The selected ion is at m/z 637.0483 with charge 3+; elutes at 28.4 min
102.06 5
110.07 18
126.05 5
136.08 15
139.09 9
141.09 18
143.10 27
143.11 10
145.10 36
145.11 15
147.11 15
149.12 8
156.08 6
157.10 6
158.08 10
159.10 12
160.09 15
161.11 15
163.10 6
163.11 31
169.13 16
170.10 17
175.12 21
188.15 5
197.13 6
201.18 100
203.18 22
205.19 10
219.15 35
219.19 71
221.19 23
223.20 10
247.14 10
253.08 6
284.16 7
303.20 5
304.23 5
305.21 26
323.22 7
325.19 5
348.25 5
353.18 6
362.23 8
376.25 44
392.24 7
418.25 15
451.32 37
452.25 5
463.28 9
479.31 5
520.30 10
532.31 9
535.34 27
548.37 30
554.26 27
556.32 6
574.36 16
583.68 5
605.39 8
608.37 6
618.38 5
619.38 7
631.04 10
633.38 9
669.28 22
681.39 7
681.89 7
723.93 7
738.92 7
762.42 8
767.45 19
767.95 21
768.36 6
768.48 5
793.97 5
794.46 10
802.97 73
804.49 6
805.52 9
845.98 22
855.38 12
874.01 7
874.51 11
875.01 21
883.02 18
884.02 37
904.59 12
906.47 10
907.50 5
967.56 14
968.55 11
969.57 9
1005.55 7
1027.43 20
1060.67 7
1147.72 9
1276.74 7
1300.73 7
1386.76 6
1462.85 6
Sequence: (itraq8)-ASGLESGVVTRPK(itraq8)
Confidence: 99%
PTMs: an iTRAQ 8-plex tag on the N-terminus and an iTRAQ 8-plex tag on K13
Chemical formula: C69[13C]14H145N23[15N]2O25
Monoisotopic mass: 1908.1254 Da
Error: -1.2 ppm
Share of listed intensity explained: 23%
Bonds covered: 11 of 12
Protein match: Histone H1 (C7M84_000113, A0A3R7PSD9)
Observed mass: 1908.123 Da
Stretches of unproven order: T10-R11
Fragment annotation: [(451.32, "y1"), (548.37, "y2"), (805.52, "y4"), (904.59, "y5"), (1060.67, "y7"), (1147.72, "y8"), (574.36, "y8^2"), (1276.74, "y9"), (723.93, "y11^2"), (767.45, "y12^2"), (376.25, "b1"), (463.28, "b2"), (520.30, "b3"), (633.38, "b4"), (762.42, "b5"), (906.47, "b7"), (1005.55, "b8"), (681.39, "b11^2"), (348.25, "a1"), (605.39, "a4"), (631.04, "parent-H2O^3"), (102.06, "imm(E)"), (305.21, "whole tag"), (681.89, "b11^2+i"), (767.95, "y12^2+i")]

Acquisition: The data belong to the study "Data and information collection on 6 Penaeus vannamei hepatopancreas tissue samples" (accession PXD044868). The sample was prepared from Penaeus vannamei. Conditions of this sample: material: hepatopancreas; treatment: white spot syndrome virus infection; time: 12 h post infection. Protein cleavage by trypsin. Acquisition was done on Q Exactive HF.